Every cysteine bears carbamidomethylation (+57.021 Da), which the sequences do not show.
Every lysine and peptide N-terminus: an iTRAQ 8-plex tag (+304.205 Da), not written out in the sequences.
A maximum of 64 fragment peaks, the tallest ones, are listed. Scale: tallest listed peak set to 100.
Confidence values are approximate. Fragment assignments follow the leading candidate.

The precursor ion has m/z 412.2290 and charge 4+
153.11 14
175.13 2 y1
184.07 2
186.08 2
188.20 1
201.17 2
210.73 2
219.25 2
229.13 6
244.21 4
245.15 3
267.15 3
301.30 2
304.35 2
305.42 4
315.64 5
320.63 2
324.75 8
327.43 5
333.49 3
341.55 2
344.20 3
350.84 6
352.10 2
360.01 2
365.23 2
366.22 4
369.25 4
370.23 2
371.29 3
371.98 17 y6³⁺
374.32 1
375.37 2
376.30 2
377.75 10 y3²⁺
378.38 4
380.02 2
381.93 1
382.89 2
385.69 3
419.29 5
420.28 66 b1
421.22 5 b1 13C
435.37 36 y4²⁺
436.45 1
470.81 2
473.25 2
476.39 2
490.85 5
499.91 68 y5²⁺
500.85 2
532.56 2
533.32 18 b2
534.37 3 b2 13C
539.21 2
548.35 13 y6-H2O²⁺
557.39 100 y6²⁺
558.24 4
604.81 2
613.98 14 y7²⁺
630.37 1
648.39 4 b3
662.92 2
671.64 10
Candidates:
  DIDEDFKR: 99%
Modified residues: only the fixed ones | Chemical formula: C58[13C]14H116N18[15N]2O23 | Calculated monoisotopic mass: 1644.8933 Da | Precursor error: -3.9 ppm | Matched intensity: 69% | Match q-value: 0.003 | Neutral mass: 1644.887 Da

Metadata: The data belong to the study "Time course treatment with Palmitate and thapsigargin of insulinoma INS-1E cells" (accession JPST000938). The sample material stems from Rattus rattus. Sample details: material: INS-1E insulinoma cells; strain: INS-1E. The digesting enzyme was trypsin. Mass spectrometer LTQ Orbitrap Velos, fragmentation CID. Fragment masses are of low resolution, good to about 0.5 m/z.